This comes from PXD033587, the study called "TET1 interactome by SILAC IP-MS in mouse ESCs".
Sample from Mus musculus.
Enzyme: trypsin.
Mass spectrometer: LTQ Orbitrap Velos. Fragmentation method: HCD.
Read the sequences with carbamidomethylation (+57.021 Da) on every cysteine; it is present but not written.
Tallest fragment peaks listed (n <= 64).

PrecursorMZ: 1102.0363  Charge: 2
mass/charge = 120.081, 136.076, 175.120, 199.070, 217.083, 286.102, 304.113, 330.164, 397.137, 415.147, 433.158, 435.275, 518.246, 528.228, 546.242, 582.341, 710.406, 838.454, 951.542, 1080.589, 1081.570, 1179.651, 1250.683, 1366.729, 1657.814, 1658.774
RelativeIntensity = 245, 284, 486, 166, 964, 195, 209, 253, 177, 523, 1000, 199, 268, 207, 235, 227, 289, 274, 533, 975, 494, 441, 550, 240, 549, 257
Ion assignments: [(175.120, "y1 +R"), (435.275, "y3 +FI"), (582.341, "y4 +F"), (710.406, "y5 +Q"), (838.454, "y6 +Q"), (951.542, "y7 +L"), (1080.589, "y8 +E"), (1179.651, "y9 +V"), (1250.683, "y10 +A"), (1657.814, "y13 +YED"), (217.083, "b2 +TD"), (304.113, "b3 +S"), (433.158, "b4 +E"), (546.242, "b5 +I"), (199.070, "b2-H2O"), (286.102, "b3-H2O"), (415.147, "b4-H2O"), (528.228, "b5-H2O"), (518.246, "a5"), (330.164, "internal SEI"), (120.081, "imm F"), (136.076, "imm Y")]
Likeliest peptide: TDSEIYEDAVELQQFFIR (prob. 0.99)
Theoretical neutral mass: 2202.0481 Da; Error: +4.5 ppm; Bonds covered: 13 of 17; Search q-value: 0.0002; Species: Mus musculus; Measured neutral mass: 2202.058 Da; Order taken from the database: T1-D2, Y6-D8, F16-I17